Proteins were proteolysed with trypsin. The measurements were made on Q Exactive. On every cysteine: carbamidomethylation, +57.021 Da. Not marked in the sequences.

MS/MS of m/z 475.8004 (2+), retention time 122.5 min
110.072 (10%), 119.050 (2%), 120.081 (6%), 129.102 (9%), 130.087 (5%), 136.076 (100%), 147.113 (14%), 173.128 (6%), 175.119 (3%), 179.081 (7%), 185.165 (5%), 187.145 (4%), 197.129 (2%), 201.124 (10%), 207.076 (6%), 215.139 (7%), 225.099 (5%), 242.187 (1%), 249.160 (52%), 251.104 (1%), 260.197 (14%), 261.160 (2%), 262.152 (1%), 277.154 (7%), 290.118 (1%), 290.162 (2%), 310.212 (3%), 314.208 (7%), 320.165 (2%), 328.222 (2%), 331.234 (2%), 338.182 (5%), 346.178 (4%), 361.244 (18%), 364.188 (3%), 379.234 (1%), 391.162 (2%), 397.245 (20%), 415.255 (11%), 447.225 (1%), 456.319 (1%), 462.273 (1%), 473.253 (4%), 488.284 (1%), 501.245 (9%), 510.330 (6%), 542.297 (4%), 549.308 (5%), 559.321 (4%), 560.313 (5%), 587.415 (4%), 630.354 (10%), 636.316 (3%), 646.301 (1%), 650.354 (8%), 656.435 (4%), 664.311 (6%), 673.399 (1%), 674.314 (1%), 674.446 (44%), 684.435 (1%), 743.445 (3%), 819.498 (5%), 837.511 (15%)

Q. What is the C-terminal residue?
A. It is lysine (K).

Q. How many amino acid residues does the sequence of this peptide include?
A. Residues: 8.

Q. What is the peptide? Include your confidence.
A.
  LYSLLTIK | near certain

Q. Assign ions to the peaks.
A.
129.102 y1-H2O
130.087 y1-NH3
136.076 immonium Y
147.113 y1
173.128 int(SL-CO)
187.145 int(LT-CO)
197.129 int(LT-H2O)
201.124 int(SL)
215.139 int(LT)
242.187 y2-H2O
249.160 a2
251.104 int(YS)
260.197 y2
277.154 b2
310.212 int(LLT-H2O)
314.208 int(SLL)
328.222 int(LLT)
346.178 b3-H2O
361.244 y3
364.188 b3
415.255 int(SLLT)
456.319 y4-H2O
587.415 y5
656.435 y6-H2O
673.399 b6-H2O
674.446 y6
819.498 y7-H2O
837.511 y7

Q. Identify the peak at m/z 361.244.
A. m/z: 361.244 | Ion: y3 | Description: the last 3 residues (TIK), charge 1+

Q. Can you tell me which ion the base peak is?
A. m/z 136.076 = immonium Y; the immonium ion of tyrosine.

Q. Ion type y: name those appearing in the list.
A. y1, y2, y3, y5, y6 and y7.